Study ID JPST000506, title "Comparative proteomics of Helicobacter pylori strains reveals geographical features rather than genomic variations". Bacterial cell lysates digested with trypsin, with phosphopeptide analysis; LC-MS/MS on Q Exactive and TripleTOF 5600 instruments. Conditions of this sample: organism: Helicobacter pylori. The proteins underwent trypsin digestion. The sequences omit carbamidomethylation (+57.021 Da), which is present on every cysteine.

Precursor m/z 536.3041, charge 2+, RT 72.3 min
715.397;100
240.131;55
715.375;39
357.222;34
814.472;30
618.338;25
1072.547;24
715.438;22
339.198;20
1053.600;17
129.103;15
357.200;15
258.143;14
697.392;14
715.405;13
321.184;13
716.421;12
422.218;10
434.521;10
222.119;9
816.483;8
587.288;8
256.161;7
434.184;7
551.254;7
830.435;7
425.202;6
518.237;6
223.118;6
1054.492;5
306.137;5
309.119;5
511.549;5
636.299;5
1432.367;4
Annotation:
129.103,y1-H2O
240.131,b2-H2O
258.143,b2
339.198,b3-H2O
422.218,y4
618.338,y6
697.392,y7-H2O
715.397,y7
814.472,y8
First choice: EKVPPVSSTK (prob. 90%)
Chemical formula: C47H82N12O16
Error: -3.3 ppm
Bonds covered: 4 of 9
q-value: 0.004
Stretches of unproven order: E1-K2, P5-V6, S7-K10